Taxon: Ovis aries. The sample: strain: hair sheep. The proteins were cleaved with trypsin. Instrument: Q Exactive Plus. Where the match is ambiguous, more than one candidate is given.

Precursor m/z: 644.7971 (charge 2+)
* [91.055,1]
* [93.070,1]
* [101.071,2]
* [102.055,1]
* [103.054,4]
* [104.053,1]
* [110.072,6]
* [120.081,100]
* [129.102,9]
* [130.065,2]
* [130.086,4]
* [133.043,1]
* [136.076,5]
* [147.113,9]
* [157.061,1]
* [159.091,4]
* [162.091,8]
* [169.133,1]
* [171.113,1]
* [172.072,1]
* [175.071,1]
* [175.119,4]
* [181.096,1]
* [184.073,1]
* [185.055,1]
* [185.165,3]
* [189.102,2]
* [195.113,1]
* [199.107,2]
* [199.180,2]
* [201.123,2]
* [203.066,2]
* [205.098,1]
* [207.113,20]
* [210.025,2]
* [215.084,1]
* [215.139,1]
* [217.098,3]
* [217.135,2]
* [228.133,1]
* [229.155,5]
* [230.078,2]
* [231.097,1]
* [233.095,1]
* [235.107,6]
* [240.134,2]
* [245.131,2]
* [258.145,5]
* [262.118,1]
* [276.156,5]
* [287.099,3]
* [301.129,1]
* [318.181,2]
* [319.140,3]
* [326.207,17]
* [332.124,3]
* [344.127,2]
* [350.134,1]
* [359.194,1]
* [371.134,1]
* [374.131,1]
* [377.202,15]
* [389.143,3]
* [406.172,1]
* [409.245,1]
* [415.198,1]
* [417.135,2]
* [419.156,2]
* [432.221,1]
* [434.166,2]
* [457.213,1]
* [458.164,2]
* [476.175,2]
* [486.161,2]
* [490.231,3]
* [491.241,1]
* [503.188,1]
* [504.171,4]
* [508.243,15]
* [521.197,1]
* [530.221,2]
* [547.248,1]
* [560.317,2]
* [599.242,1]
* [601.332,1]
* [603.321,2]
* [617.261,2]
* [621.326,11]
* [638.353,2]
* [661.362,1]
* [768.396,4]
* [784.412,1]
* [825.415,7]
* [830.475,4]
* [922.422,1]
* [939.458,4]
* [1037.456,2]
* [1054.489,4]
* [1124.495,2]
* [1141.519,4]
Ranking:
  FSDNGFLMTEK (secure, 99%)
Elemental formula: C57H85N13O19S
Calculated monoisotopic mass: 1287.5805 Da
Mass error: -0.7 ppm
Share of listed intensity explained: 69%
Backbone bonds with an ion: 10 of 10
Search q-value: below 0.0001
Ions assigned: immonium E at 102.055, immonium M at 104.053, immonium F at 120.081, y(1)-H2O at 129.102, y(1)-NH3 at 130.086, y(1) at 147.113, internal-NG at 172.072, internal-SD-CO at 175.071, internal-SD-H2O at 185.055, internal-SD at 203.066, internal-GF at 205.098, a(2) at 207.113, internal-MT-H2O at 215.084, b(2)-H2O at 217.098, internal-LM-CO at 217.135, internal-DN at 230.078, internal-TE at 231.097, internal-MT at 233.095, b(2) at 235.107, internal-LM at 245.131, y(2)-H2O at 258.145, y(2) at 276.156, internal-DNG at 287.099, internal-GFL at 318.181, internal-NGF at 319.140, b(3)-H2O at 332.124, b(3) at 350.134, y(3)-H2O at 359.194, internal-SDNG at 374.131, y(3) at 377.202, internal-NGFL at 432.221, internal-DNGF at 434.166, y(4)-H2O at 490.231, b(5)-H2O at 503.188, b(5)-NH3 at 504.171, y(4) at 508.243, b(5) at 521.197, y(5)-H2O at 603.321, y(5) at 621.326, y(6) at 768.396, y(7) at 825.415, y(8) at 939.458, y(9)-NH3 at 1037.456, y(9) at 1054.489, y(10)-NH3 at 1124.495, y(10) at 1141.519